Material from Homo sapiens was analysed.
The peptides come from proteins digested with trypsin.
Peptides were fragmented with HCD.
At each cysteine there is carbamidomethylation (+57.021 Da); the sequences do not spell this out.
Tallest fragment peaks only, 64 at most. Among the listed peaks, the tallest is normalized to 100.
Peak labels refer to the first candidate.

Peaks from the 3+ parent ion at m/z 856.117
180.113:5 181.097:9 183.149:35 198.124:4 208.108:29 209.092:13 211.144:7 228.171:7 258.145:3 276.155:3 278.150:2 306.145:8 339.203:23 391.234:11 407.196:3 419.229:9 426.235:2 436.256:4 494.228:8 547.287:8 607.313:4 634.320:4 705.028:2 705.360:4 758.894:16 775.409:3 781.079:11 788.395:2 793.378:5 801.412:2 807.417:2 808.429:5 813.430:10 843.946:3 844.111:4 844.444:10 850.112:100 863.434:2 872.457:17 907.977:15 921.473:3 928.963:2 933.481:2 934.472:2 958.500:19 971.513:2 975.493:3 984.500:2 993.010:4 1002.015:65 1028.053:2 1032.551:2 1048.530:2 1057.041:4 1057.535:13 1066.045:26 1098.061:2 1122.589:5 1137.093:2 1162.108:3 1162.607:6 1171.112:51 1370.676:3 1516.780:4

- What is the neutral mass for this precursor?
  2565.329 Da, calculated as (m/z − 1.00728) × 3.

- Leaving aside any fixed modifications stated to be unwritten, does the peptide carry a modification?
  No modifications to list.

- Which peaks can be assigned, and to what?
  y2 +EK (276.155); y3 +M (407.196); y4 +S (494.228); y5 +I (607.313); y7 +GE (793.378); y8 +K (921.473); y13 (1516.780); y13++ (758.894); y14++ +V (808.429); y15++ +A (843.946); y16++ +G (872.457); y17++ +A (907.977); y18++ +T (958.500); y19++ +S (1002.015); y20++ +Q (1066.045); y21++ +I (1122.589); y22++ +P (1171.112); y22+++ (781.079); y23+++ +P (813.430); b4 (436.256); y2-H2O (258.145); y19-H2O++ (993.010); y20-H2O++ (1057.041); y20-NH3++ (1057.535); y22-H2O++ (1162.108); y22-NH3++ (1162.607); b2-H2O (208.108); b2-NH3 (209.092); b3-NH3 (306.145); b4-NH3 (419.229); b5-NH3 (547.287); b6-NH3 (634.320); b9-NH3 (863.434); b10-H2O (933.481); b10-NH3 (934.472); b11-H2O (1032.551); b19-H2O++ (971.513); b20-H2O++ (1028.053); b22-H2O++ (1137.093); a2 (198.124); parent-H2O+++ (850.112); int PI-CO (183.149); int PI (211.144); int PIQ (339.203); int PIQS (426.235)

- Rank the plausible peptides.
  QPPIQSTAGAVPVRNEKGEISMEK
Assignment confidence: confident, 99%
Close rivals: nothing close